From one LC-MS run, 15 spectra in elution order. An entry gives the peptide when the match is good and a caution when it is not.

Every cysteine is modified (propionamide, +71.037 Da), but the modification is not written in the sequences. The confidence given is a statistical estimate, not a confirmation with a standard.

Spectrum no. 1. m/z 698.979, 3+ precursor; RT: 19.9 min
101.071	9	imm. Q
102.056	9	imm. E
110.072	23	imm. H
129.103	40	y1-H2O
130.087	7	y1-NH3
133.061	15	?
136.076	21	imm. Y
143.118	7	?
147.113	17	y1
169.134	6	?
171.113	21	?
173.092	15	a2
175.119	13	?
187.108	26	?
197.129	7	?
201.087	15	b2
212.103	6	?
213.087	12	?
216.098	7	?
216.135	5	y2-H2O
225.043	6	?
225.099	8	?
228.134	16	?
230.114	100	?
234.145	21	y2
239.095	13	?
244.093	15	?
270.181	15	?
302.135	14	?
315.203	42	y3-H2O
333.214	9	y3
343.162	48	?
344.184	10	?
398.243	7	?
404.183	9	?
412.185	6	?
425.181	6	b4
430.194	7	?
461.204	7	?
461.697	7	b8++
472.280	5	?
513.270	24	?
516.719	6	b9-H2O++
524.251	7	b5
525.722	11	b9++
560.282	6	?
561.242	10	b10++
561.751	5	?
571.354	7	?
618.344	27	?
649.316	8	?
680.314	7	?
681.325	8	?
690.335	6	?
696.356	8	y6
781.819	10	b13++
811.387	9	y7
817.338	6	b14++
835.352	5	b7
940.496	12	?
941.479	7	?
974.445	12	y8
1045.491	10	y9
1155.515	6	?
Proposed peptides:
1. AESHVCHSQAYDYAEVSK, firm

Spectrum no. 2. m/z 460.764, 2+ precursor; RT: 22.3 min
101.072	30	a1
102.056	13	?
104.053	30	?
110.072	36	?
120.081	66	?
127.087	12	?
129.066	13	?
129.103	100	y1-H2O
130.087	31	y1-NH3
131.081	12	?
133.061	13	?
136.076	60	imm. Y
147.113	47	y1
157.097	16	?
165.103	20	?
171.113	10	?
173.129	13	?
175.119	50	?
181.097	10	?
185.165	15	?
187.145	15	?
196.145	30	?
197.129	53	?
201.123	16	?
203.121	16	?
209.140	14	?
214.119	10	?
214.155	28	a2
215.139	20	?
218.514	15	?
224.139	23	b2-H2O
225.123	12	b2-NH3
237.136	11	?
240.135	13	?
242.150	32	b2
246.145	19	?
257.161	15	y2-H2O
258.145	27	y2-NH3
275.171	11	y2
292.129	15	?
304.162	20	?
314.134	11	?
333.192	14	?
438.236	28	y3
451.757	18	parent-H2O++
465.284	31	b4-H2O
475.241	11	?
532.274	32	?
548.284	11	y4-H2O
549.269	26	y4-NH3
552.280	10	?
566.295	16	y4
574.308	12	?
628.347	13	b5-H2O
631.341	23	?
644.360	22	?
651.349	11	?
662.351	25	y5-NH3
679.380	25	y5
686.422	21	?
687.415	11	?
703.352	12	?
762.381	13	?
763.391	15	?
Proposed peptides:
1. QLLQYQK, firm

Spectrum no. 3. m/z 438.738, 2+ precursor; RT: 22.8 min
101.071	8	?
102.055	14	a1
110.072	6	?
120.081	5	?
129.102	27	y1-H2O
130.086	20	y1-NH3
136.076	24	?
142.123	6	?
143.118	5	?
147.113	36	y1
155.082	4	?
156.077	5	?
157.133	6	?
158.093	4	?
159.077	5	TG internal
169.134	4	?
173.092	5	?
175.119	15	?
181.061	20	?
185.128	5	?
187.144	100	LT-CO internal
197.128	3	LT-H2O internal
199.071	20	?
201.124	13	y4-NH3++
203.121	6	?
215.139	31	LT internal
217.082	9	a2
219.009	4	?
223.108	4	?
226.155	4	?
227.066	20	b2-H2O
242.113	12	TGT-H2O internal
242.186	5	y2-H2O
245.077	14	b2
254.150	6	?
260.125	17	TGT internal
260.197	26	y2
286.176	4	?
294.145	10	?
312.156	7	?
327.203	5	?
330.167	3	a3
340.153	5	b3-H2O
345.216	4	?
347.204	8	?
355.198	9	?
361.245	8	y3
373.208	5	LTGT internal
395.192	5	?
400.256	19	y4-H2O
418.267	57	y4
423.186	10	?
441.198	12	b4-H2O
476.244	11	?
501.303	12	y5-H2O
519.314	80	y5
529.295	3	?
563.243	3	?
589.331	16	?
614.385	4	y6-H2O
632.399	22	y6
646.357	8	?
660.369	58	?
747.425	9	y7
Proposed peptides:
1. EDLTGTLK, firm

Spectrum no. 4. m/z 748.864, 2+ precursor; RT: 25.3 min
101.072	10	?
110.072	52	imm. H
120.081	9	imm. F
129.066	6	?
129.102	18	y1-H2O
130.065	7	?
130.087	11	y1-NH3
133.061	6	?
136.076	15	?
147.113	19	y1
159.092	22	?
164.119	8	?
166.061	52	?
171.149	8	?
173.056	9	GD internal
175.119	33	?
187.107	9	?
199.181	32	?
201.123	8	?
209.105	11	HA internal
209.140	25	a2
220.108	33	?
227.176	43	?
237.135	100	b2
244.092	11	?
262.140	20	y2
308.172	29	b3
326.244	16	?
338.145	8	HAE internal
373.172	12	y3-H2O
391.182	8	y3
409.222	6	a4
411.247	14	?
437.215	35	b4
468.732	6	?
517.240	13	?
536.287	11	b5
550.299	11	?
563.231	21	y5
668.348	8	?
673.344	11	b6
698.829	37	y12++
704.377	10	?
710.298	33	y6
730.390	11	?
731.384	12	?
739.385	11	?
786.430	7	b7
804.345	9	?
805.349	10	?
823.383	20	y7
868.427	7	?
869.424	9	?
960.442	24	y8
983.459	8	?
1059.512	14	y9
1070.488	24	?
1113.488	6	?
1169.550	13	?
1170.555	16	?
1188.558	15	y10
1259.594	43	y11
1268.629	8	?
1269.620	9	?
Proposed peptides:
1. VHAEVHLFGDEDK at M+1, firm

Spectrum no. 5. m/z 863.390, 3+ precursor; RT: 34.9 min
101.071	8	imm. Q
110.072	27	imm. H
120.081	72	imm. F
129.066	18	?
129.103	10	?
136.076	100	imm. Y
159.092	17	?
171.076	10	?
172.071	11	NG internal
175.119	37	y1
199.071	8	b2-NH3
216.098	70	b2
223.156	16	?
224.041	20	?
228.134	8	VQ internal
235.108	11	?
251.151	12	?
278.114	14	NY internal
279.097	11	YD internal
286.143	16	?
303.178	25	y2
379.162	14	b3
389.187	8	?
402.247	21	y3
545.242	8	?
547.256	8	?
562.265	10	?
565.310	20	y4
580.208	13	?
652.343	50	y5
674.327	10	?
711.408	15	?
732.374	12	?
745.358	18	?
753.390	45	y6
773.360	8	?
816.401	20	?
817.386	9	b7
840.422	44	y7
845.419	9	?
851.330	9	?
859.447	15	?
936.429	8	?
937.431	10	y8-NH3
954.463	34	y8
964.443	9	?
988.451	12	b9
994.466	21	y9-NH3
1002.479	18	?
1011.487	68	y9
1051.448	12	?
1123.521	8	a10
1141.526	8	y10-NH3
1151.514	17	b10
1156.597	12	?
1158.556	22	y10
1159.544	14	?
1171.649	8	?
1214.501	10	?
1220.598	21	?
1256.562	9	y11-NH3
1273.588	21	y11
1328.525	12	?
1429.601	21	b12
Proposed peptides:
1. TNYSLTHNGYYDFGNSTSYVQR at M+1, firm

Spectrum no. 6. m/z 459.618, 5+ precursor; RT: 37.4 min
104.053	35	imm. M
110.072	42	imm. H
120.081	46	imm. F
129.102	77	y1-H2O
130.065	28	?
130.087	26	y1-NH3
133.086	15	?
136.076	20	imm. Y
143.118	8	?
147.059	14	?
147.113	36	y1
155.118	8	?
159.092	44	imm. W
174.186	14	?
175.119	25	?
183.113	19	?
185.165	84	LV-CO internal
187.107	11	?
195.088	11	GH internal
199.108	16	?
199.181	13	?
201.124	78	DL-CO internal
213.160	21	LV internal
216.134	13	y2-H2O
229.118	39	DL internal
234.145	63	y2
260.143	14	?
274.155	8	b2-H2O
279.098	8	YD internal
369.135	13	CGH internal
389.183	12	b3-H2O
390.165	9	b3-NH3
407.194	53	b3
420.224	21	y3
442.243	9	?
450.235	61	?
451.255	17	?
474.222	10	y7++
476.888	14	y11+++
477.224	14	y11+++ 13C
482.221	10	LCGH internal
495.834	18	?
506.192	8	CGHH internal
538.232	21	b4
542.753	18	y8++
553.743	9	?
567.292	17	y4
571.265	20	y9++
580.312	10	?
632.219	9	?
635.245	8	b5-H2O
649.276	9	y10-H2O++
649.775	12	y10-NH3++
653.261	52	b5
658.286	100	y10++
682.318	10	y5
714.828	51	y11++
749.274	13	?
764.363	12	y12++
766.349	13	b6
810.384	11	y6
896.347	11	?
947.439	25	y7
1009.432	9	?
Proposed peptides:
1. KYDMDLVLCGHHQDFWSK at M+1, firm

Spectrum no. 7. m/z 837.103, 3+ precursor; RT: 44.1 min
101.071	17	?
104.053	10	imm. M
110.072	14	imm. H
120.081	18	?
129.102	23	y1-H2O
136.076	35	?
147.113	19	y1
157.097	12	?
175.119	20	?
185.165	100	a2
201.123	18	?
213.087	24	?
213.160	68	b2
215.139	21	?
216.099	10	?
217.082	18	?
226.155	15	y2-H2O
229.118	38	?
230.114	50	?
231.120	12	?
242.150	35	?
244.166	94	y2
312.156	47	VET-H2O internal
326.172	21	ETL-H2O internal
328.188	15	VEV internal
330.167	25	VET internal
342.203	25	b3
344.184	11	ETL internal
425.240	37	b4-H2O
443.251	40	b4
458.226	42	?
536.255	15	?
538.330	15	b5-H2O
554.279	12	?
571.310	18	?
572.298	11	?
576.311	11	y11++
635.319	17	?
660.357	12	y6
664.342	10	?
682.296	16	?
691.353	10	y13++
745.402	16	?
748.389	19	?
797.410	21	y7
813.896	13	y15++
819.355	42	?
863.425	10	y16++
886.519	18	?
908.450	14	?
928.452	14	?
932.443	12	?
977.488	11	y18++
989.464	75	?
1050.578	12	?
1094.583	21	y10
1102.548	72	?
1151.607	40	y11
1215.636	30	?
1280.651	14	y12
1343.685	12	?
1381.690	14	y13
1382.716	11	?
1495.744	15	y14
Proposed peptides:
1. IVETLVEVMNTEGPSLHTESVPK, firm

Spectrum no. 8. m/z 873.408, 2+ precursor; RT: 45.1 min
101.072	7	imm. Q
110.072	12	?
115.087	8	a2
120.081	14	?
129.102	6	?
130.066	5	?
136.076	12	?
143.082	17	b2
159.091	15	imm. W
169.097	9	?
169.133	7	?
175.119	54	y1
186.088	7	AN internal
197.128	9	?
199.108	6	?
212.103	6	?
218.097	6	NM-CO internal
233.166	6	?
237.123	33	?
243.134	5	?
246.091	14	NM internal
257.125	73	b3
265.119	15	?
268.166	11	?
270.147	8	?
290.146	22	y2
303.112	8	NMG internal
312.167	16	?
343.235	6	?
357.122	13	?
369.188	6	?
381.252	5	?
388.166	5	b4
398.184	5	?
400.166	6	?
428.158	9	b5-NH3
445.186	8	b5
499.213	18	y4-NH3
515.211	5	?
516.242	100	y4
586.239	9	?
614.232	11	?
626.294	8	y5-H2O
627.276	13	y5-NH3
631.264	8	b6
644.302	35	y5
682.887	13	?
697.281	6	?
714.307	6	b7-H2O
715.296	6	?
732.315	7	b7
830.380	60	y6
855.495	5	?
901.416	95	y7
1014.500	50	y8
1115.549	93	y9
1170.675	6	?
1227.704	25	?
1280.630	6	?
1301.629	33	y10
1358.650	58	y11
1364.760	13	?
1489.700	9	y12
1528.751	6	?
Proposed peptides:
1. AANMGWTIAWQPEDR, firm

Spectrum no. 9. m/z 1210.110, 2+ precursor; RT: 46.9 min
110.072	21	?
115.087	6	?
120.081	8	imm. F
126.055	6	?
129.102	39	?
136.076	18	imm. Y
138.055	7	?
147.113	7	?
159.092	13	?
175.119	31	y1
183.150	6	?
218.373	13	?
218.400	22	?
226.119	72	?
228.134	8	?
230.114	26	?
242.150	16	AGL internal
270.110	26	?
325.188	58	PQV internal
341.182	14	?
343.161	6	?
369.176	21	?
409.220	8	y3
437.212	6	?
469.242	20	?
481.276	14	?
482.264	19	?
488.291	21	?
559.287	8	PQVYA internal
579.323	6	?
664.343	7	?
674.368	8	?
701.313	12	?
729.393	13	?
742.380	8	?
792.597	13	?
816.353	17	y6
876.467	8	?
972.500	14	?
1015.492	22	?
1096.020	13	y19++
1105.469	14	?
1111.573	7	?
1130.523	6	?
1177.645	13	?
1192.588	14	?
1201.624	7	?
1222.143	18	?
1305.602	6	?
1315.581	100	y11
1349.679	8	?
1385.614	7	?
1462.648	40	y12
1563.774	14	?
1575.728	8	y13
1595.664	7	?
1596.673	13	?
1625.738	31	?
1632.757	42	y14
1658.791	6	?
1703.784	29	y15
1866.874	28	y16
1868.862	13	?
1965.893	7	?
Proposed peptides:
1. VKPQVYAGLFPISSDDYESFR at M+1, firm

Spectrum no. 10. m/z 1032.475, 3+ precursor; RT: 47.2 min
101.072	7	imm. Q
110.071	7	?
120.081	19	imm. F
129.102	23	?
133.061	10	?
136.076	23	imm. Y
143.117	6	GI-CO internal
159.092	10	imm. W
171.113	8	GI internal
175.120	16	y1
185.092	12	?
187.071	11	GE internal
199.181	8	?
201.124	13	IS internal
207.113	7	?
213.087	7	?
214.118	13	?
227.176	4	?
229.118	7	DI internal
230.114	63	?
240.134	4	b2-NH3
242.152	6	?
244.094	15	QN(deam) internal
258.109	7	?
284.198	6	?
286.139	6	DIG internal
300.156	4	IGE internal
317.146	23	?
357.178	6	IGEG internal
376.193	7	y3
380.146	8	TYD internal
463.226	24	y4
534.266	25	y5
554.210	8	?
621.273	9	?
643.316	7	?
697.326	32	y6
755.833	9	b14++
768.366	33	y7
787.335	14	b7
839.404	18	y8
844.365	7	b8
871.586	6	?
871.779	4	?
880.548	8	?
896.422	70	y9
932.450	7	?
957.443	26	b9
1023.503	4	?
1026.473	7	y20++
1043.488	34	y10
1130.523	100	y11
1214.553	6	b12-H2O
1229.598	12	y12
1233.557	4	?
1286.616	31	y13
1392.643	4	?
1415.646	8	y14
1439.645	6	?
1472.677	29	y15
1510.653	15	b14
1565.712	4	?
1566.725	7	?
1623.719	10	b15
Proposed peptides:
1. KQN(deam)GDGWGISSTYDIGEGVSFGAAYASSNR, tentative
2. KQN(deam)GDGWGLSSTYDIGEGVSFGAAYASSNR, tentative

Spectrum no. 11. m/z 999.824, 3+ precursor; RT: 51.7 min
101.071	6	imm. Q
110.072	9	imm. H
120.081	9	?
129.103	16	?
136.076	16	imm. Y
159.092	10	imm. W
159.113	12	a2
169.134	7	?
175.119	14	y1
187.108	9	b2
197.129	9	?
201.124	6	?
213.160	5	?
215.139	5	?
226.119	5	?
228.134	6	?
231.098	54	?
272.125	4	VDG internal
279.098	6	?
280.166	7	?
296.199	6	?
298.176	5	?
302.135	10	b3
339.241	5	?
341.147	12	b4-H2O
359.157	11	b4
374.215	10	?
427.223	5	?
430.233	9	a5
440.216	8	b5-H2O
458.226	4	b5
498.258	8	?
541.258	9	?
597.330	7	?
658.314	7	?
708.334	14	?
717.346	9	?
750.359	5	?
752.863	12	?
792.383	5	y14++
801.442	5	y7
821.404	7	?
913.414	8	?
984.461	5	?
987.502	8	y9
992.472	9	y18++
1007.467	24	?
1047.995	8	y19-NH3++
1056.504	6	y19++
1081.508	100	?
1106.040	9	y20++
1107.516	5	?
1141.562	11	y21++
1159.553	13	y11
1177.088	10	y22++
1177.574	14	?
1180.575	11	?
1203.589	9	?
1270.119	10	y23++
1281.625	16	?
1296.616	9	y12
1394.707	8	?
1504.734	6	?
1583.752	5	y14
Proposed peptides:
1. SVDGVWAAVQAETVCLHGDGEHALAYAR at M+1, firm

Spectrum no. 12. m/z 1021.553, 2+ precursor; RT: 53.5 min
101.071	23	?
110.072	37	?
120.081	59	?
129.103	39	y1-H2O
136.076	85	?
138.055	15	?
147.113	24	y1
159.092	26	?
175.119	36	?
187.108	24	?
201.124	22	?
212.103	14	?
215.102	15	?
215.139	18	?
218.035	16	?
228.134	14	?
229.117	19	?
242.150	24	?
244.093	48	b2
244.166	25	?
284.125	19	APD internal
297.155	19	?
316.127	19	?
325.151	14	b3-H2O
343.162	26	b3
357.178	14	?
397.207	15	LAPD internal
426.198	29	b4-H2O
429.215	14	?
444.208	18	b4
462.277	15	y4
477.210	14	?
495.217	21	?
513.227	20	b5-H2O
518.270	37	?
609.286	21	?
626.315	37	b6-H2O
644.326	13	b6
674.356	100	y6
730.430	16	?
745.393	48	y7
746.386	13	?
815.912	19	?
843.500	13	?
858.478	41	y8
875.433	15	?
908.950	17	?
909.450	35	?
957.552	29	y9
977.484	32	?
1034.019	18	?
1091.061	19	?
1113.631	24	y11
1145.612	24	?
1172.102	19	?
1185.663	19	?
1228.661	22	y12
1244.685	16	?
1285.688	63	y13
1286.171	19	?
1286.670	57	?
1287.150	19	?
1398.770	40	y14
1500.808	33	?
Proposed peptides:
1. ENVTSIIGN(deam)GVVLAPDALMK, firm

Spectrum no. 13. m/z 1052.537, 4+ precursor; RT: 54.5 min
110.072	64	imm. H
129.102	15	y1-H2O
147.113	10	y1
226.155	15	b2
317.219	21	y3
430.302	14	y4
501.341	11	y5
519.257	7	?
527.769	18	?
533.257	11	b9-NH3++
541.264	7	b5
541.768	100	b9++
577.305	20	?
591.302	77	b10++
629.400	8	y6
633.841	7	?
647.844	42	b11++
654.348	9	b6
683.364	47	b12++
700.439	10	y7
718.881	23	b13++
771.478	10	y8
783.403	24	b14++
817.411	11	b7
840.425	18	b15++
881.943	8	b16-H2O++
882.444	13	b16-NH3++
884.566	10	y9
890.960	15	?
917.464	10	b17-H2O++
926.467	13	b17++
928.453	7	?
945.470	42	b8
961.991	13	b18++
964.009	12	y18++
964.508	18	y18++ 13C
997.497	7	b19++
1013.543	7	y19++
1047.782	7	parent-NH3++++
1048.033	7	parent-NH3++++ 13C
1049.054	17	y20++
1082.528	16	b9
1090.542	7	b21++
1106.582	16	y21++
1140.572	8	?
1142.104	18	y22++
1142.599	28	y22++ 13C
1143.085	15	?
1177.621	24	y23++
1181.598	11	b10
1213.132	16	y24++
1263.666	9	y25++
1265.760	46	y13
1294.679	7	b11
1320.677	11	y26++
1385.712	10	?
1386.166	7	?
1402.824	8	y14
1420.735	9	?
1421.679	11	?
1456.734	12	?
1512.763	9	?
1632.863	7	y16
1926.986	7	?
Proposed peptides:
1. KPEADIYQHVLAAENTAAADAVFFDDHPANVLAAQALGIK at M+2, firm

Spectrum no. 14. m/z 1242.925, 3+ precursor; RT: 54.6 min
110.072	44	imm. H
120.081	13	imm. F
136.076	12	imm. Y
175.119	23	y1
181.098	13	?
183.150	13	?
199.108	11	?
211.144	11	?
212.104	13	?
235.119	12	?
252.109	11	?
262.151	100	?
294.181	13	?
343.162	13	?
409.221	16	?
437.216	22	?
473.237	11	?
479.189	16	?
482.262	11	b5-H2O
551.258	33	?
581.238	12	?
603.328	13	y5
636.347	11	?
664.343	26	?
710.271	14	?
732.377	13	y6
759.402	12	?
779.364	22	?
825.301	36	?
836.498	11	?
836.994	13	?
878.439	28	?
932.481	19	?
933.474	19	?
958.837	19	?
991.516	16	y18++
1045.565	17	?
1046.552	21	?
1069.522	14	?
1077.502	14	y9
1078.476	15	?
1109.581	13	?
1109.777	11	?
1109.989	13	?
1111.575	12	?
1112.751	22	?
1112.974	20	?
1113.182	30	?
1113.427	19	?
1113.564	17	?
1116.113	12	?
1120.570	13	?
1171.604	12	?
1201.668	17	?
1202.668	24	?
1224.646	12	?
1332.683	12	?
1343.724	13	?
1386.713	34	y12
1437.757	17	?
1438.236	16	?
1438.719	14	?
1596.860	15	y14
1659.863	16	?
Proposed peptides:
1. TSPTLWYCAADYHYQAGEPIPLVVMDEPSPFR at M+2, tentative

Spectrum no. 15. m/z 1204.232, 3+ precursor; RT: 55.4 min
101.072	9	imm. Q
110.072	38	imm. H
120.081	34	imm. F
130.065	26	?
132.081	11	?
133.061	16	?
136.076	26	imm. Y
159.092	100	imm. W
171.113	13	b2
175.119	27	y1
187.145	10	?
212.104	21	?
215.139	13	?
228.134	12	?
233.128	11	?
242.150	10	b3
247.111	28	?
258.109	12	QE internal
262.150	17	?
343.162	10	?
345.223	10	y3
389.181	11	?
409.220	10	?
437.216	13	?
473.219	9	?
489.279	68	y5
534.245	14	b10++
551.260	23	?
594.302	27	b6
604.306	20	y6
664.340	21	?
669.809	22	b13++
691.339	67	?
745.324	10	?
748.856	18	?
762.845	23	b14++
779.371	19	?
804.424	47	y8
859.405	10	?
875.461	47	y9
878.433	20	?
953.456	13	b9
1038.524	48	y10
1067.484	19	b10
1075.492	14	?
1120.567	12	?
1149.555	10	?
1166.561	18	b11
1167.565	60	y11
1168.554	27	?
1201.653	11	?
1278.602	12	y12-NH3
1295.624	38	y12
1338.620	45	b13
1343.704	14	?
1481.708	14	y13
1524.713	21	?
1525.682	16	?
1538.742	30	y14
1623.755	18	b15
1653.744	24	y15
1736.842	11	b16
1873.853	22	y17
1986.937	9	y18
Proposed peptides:
1. VAASQHPDFNVGDWVLGYDGWQEYALSDGSGLR at M+1, firm

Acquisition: Protease for the digest: trypsin. What were the spectra measured on? Q Exactive.